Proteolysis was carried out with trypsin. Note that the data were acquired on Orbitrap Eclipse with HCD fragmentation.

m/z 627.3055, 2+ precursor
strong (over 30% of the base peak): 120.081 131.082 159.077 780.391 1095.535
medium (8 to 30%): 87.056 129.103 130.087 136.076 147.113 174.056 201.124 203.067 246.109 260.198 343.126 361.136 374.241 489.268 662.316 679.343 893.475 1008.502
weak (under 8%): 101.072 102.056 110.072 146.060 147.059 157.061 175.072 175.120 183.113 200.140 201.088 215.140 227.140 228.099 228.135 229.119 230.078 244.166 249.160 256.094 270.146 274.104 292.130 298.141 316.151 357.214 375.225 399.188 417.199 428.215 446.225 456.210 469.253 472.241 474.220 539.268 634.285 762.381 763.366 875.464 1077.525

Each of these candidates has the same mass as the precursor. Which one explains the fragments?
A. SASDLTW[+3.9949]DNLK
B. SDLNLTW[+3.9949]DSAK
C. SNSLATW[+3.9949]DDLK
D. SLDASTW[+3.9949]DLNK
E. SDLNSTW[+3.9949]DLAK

A = SASDLTW[+3.9949]DNLK. Matching b and y ions: 13 for A, 3 for B, 3 for C, 8 for D and 3 for E.

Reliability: 0.90
Marked peaks:
- a2, 131.08
- b2, 159.08
- y6, 780.39
- y9, 1095.54
- y1-18, 129.10
- y5, 679.34
- y7, 893.48
- y1, 147.11
- y8, 1008.50
- y4, 489.27
- b4, 361.14
- y3, 374.24
- internal SD, 203.07
- N immonium, 87.06
- b4-18, 343.13
- internal DL-28, 201.12
- y2, 260.20
- y5-17, 662.32
- y1-17, 130.09
- b3, 246.11
- internal SDL, 316.15
- internal DL, 229.12
- internal TW[+3.9949], 292.13
- a5, 446.23
- internal LT, 215.14
- internal SD-28, 175.07
- y9-18, 1077.53
- internal SDL-18, 298.14
- internal NL-28, 200.14
- b5-18, 456.21
- internal SDLT, 417.20
- y6-18, 762.38
- internal ASD, 274.10
- b3-18, 228.10
- b5, 474.22
- internal DN, 230.08
- y3-17, 357.21
- y4-17, 472.24
- internal ASD-18, 256.09
- y7-18, 875.46
- internal NL, 228.14
- y6-17, 763.37
- y9-18^2+, 539.27